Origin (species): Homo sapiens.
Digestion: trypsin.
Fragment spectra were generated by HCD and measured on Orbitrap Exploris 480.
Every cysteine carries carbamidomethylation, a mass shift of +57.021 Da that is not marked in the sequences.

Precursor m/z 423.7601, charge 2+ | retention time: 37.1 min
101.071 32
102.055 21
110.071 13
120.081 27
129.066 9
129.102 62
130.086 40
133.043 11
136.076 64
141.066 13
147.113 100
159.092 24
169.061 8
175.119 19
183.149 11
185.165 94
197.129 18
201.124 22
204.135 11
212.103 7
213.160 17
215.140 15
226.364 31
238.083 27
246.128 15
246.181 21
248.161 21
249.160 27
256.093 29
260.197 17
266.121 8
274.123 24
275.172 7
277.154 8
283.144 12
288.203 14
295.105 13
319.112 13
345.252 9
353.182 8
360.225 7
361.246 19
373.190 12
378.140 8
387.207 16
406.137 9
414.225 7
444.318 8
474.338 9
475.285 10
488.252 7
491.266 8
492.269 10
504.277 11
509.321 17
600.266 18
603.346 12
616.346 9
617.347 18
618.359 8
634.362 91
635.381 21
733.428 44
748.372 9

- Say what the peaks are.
  147.113 (y1 +K), 248.161 (y2 +T), 361.246 (y3 +L), 634.362 (y5 +CL), 733.428 (y6 +V), 213.160 (b2 +LV), 373.190 (b3 +C), 129.102 (y1-H2O), 130.086 (y1-NH3), 616.346 (y5-H2O), 185.165 (a2), 387.207 (internal CLL), 488.252 (internal CLLT), 133.043 (imm C(cam))

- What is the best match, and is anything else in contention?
  LVCLLTK, near certain

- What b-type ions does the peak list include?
  b2 and b3.

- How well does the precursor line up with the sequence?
  Calculated m/z 423.7595 implies an error of +1.4 ppm.

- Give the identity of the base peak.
  m/z 147.113: y1, the last residue (K), charge 1+.

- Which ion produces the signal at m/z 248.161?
  It is y2 at m/z 248.161: the last 2 residues (TK), charge 1+.